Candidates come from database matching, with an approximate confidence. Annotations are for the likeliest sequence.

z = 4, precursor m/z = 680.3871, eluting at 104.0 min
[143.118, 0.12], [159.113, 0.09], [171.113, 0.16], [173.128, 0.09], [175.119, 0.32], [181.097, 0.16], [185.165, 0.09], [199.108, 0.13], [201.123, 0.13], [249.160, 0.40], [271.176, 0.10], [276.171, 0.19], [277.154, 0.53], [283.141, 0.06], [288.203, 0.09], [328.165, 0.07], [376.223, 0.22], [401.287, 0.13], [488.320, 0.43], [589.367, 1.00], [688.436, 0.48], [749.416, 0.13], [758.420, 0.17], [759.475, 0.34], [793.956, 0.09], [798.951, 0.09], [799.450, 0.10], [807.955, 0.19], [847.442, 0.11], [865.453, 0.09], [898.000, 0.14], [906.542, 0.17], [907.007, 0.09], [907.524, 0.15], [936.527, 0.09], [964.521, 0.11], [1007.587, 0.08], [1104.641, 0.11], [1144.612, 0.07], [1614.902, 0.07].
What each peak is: y5 (589.367), b2 (277.154), y6 (688.436), y4 (488.320), a2 (249.160), y7 (759.475), y1 (175.119), b3 (376.223), internal FK (276.171), b14++ (807.955), b13++ (758.420), y8 (906.542), internal AV (171.113), internal PT-H2O (181.097), b16-H2O++ (898.000), internal PT (199.108), b13-H2O++ (749.416), y3 (401.287), internal VT (201.123), internal AV-CO (143.118), y10 (1104.641), y2-NH3 (271.176), b14-H2O++ isotope (799.450), internal VT-CO (173.128), y2 (288.203), b14-H2O++ (798.951), b16++ (907.007), y9 (1007.587), b14 (1614.902), internal PGQ (283.141)
Peptide: YLVFKPLREPGQSVPTFAVTSLLR
Chance of being right: 0.99
PTMs: none
Theoretical neutral mass: 2717.5269 Da
Mass error: -2.8 ppm
Backbone bonds with an ion: 13 of 23
Neutral mass: 2717.519 Da

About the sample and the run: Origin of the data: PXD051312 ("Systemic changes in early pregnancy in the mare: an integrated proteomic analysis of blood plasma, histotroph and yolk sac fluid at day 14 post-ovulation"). The sample is from Equus caballus. The study examines systemic proteome changes in early equine pregnancy by comparing blood plasma from pregnant and non-pregnant Thoroughbred mares at day 14 after ovulation. Plasma results were aligned with proteomes of uterine fluid (histotroph) and conceptus yolk sac fluid from 14-day pregnant mares. For digestion, trypsin was used. The peptide ions were fragmented by HCD.